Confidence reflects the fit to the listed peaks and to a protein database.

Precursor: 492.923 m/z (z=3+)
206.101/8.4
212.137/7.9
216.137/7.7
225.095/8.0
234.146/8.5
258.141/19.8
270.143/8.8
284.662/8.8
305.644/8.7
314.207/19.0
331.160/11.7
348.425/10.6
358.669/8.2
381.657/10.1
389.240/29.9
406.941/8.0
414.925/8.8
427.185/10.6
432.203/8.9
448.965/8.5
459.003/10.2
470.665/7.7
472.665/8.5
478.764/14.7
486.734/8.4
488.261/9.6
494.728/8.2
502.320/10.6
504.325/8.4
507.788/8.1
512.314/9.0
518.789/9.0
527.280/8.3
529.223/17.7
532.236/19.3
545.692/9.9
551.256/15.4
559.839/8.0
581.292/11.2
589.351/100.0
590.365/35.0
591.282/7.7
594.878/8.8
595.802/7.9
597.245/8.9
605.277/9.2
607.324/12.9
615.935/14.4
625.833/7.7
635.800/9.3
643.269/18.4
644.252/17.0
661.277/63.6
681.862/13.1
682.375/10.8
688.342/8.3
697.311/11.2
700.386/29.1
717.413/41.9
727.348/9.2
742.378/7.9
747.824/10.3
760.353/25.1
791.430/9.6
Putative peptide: NSKDSEVQSLLEK
Estimated probability: 99%
Monoisotopic mass: 1475.7468 Da
Bonds covered: 7 of 12
Measured neutral mass: 1475.747 Da
Residues whose order the peaks leave open: S2-S5, L11-K13
Annotation: y2-H2O (258.141), SLL internal (314.207), SKD internal (331.160), y3 (389.240), y4 (502.320), b5 (532.236), y5 (589.351), b6-H2O (643.269), b6-NH3 (644.252), b6 (661.277), y12²⁺ (681.862), y6-NH3 (700.386), y6 (717.413), b7 (760.353)

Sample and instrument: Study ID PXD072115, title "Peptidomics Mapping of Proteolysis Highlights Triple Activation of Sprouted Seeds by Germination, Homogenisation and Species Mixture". Measurements were performed with timsTOF Pro as the instrument.